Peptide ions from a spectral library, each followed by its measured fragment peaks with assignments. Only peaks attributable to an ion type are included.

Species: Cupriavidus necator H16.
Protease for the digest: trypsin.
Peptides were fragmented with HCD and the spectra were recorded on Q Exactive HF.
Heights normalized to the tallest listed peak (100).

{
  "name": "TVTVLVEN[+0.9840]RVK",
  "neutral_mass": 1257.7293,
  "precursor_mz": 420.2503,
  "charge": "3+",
  "mz": [102.055,129.102,130.086,147.113,173.129,183.113,185.165,201.124,213.160,302.171,314.207,373.214,383.233,402.282,429.756,479.290,517.310,529.814,628.344,646.352,727.408,745.421,840.496,858.505],
  "height": [2,6,3,4,100,2,7,32,4,1,6,3,1,4,11,2,6,8,2,17,1,16,1,22],
  "ion": ["E immonium","y1-H2O","y1-NH3","y1","a2","b2-H2O","internal VL-CO","b2","internal VL","b3","internal TVL","y6++","b4-H2O","y3","y7++","y8++","y4","y9++","y5-H2O","y5","y6-H2O","y6","y7-H2O","y7"]
}
Assignment confidence: very high